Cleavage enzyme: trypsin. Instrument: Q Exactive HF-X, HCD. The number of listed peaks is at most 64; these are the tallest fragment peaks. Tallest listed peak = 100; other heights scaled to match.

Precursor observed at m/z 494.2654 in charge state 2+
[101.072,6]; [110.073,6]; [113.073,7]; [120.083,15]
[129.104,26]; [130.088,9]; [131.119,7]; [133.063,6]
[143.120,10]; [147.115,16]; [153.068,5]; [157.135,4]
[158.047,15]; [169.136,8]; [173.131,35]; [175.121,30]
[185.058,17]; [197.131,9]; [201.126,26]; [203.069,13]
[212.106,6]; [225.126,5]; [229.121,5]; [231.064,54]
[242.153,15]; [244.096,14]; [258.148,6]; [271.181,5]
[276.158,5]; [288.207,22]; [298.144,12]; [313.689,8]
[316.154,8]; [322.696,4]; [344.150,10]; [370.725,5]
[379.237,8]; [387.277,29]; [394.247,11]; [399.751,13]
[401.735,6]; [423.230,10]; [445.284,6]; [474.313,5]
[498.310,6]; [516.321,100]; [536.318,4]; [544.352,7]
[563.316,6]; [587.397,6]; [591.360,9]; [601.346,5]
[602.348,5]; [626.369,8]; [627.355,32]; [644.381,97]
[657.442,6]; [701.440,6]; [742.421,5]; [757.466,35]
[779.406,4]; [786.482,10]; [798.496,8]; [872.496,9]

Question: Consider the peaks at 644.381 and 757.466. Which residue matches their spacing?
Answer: The gap comes to 113.085. The residue that fits is leucine or isoleucine (L/I), residue mass 113.084.

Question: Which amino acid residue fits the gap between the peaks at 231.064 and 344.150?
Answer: A difference of 113.086 is observed; it matches leucine or isoleucine (L/I), residue mass 113.084.

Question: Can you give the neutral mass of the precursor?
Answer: 986.516 Da. Working: subtract the proton mass 1.00728 from the m/z, then multiply by 2.

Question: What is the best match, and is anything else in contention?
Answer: N(+0.98)DLQEVLR
Confidence: 99%
Next best: none found

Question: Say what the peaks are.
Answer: y1 (175.121), y2 (288.207), y3 (387.277), y4 (516.321), y5 (644.381), y5++ (322.696), y6 (757.466), y6++ (379.237), y7 (872.496), b2 (231.064), b3 (344.150), y2-NH3 (271.181), y4-H2O (498.310), y5-H2O (626.369), y5-NH3 (627.355), y5-H2O++ (313.689), y6-NH3++ (370.725), a2 (203.069), a3 (316.154), int. DL-CO (201.126), int. DL (229.121), int. LQ (242.153), immonium Q (101.072)

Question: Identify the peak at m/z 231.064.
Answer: m/z 231.064 is assigned as b2, that is, the first 2 residues (ND), charge 1+.

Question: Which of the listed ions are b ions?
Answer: b2 and b3.